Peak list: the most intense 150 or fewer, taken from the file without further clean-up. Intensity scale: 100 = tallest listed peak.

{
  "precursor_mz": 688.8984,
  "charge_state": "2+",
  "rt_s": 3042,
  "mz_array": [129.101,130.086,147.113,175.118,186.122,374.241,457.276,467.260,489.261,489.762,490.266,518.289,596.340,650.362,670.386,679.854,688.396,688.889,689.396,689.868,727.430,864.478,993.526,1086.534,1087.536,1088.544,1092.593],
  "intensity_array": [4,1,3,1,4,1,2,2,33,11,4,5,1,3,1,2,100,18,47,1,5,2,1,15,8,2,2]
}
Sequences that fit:
1. GKVVEHPAAELVK: 99%
Chemical formula: C62H105N17O18
Precursor mass error: -0.1 ppm
Cleavages seen: 6 of 12
Source protein: Glycerophosphoryl diester phosphodiesterase (ugpQ, Q88KY7)
Protein's organism: Pseudomonas putida
Precursor neutral mass: 1375.782 Da
Residues whose order the peaks leave open: G1-K2, P7-V12
Interpreted peaks: y1+ 147.113, y7+ 727.430, y8+ 864.478, y9+ 993.526, y10+ 1092.593, y11++ 596.340, b2+ 186.122, b6+ 650.362, y1-H2O+ 129.101, y1-NH3+ 130.086, p++ 688.889

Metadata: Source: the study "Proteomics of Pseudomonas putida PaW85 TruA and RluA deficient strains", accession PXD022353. The sample was prepared from Pseudomonas putida KT2440. Sample conditions: strain: PaW85 (KT2440 isogenic); material: whole cells; genotype: wild type; medium: M9 glucose + casamino acids; time: mid-log phase. Cleavage enzyme: trypsin. Run on LTQ Orbitrap XL.